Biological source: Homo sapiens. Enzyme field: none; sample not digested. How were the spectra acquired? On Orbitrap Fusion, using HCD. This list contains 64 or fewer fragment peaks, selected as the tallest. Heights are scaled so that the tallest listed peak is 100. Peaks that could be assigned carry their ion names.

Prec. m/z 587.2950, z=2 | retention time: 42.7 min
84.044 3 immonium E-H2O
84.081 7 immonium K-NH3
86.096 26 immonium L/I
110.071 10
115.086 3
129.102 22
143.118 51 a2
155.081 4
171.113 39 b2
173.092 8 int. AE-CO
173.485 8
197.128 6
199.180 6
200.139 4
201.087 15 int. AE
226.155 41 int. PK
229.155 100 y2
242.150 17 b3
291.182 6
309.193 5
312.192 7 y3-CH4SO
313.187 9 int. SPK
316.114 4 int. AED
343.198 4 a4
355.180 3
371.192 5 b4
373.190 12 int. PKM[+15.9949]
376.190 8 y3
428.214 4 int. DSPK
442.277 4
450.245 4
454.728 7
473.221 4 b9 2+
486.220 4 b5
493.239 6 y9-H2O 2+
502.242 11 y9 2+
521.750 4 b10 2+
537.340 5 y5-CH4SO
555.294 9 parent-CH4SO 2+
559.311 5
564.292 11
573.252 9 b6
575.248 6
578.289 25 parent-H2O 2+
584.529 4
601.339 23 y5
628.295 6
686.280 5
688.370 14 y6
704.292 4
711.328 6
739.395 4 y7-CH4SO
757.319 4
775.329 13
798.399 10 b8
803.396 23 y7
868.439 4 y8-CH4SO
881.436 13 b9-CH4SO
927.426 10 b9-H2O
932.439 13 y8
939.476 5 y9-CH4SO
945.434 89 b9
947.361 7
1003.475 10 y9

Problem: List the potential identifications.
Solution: GLAEDSPKM[+15.9949]PL
Estimated probability: 0.99

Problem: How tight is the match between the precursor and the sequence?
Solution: m/z (calc) = 587.2946; error = +0.6 ppm.

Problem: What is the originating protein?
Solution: E3 ubiquitin-protein ligase RNF213 (RNF213, Q63HN8), residues 2847 to 2857.